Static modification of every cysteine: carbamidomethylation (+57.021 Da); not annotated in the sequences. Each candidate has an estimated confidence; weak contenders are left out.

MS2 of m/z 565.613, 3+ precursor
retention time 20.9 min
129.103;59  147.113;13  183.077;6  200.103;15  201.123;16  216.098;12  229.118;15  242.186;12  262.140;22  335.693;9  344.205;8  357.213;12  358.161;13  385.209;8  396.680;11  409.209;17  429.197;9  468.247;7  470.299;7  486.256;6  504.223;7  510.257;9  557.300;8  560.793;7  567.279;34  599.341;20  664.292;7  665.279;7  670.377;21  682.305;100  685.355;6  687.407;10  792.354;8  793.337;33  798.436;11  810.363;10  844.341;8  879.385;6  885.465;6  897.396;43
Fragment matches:
- y1 +K, 147.113
- y2 +D, 262.140
- y3 +F, 409.209
- y4 +T, 510.257
- y5 +G, 567.279
- y6 +D, 682.305
- y7 +Q, 810.363
- y8 +S, 897.396
- b2 +LK, 242.186
- b3 +D, 357.213
- b4 +L, 470.299
- b5 +E, 599.341
- b6 +A, 670.377
- b6(2+), 335.693
- b7 +Q, 798.436
- b8 +S, 885.465
- y1-18, 129.103
- y6-18, 664.292
- y6-17, 665.279
- y7-18, 792.354
- y7-17, 793.337
- y7-18(2+), 396.680
- y8-18, 879.385
- y9-18(2+), 504.223
- internal AQ, 200.103
- internal DL-28, 201.123
- internal QS, 216.098
- internal DL, 229.118
- internal DLE, 358.161
- internal DLEA, 429.197
- internal KDLE, 486.256
Call: LKDLEAQSQDGTFDK 0.99
Modified residues: none | Chemical formula: C72H115N19O28 | Backbone bonds with an ion: 13 of 14 | From protein: Small ribosomal subunit protein uS2 (rpsB, Q7N8P7) | Protein positions: 114-128 | Species: Photorhabdus laumondii | Residues whose order the peaks leave open: L1-K2

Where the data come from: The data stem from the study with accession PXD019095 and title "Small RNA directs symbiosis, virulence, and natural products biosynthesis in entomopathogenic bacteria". The origin of the sample is Photorhabdus laumondii. The digesting enzyme was trypsin. Acquisition instrument: Q Exactive.